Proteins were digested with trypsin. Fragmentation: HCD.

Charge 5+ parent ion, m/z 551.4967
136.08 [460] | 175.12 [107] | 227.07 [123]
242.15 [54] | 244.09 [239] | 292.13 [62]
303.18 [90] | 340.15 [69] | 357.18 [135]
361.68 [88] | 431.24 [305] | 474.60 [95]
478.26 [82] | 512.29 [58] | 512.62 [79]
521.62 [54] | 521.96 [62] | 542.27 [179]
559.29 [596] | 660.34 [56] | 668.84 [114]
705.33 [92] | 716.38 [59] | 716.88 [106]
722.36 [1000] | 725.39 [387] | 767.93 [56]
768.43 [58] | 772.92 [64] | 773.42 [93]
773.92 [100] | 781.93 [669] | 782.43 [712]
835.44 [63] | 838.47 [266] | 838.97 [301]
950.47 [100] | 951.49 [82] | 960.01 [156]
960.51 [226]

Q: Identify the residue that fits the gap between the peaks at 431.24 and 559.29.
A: It works out to 128.05, which fits glutamine (Q) (residue mass 128.06).

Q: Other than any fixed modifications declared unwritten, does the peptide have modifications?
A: None to report.

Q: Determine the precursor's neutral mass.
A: 2752.447 Da [(m/z − 1.00728) × 5].

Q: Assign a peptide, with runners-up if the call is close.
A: KYREWKVMNTLLIQDIYQQQR
Chance of being right: 99%

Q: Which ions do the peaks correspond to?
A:
immonium Y: 136.08
y1+: 175.12
internal-IQ: 242.15
internal-QD: 244.09
internal-YQ: 292.13
y2+: 303.18
internal-IQD: 357.18
y5++: 361.68
y3+: 431.24
b12+++: 521.62
b12+++ isotope: 521.96
y4-NH3+: 542.27
y4+: 559.29
b10-NH3++: 660.34
b10++: 668.84
y5-NH3+: 705.33
b11-H2O++: 716.38
b11-NH3++: 716.88
y5+: 722.36
b11++: 725.39
b12-H2O++: 772.92
b12-NH3++: 773.42
b12-NH3++ isotope: 773.92
b12++: 781.93
b12++ isotope: 782.43
y6+: 835.44
b13++: 838.47
b13++ isotope: 838.97
y7+: 950.47
b15++: 960.01
b15++ isotope: 960.51

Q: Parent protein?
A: Interactor protein for cytohesin exchange factors 1 (IPCEF1, Q8WWN9), residues 389 to 409 (not unique: other genes encoding it, 1).